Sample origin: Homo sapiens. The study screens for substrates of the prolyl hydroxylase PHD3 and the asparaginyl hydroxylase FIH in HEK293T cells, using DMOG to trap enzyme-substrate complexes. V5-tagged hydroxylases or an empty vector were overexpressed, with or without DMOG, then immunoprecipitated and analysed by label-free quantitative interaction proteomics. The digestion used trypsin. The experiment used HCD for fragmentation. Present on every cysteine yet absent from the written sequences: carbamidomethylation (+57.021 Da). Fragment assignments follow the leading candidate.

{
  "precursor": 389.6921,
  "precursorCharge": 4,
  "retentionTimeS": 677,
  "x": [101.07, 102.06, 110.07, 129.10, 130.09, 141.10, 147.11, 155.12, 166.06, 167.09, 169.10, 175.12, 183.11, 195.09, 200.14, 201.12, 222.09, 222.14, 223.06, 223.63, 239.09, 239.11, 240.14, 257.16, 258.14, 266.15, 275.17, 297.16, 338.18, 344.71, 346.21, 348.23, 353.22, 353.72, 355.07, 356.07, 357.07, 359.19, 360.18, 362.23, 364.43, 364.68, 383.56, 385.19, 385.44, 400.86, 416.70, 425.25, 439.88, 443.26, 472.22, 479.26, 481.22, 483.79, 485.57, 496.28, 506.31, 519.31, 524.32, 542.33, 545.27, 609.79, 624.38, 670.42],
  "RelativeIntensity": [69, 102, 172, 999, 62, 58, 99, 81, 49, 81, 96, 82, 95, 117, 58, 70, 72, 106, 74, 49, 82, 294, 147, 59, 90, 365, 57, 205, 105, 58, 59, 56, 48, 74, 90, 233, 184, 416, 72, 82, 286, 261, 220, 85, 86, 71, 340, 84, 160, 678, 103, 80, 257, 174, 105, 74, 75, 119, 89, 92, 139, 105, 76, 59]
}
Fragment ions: 175.12 -> y1 +R; 266.15 -> y4 2+ +ARE; 359.19 -> y6 2+ +GE; 416.70 -> y7 2+ +D; 481.22 -> y8 2+ +E; 545.27 -> y9 2+ +K; 609.79 -> y10 2+ +E; 439.88 -> y11 3+ +V; 485.57 -> y12 3+ +H; 364.43 -> y12 4+; 239.11 -> b2 +TH; 338.18 -> b3 +V; 472.22 -> y8-H2O 2+; 385.19 -> parent-H2O 4+; 385.44 -> parent-NH3 4+; 102.06 -> imm E; 110.07 -> imm H; 364.68 -> y12 4+ isotope
Top candidate: THVEKEDGEARER
Assignment confidence: very strong, 99%
Formula: C62H102N22O25; Calculated mass: 1554.7386 Da; Precursor mass error: +0.4 ppm; From protein: SNW domain-containing protein 1 (SNW1, Q13573); Position in protein: 340-352; Species: Homo sapiens; Precursor neutral mass: 1554.739 Da; Order not fixed by the main ion series: G8-E9, A10-E12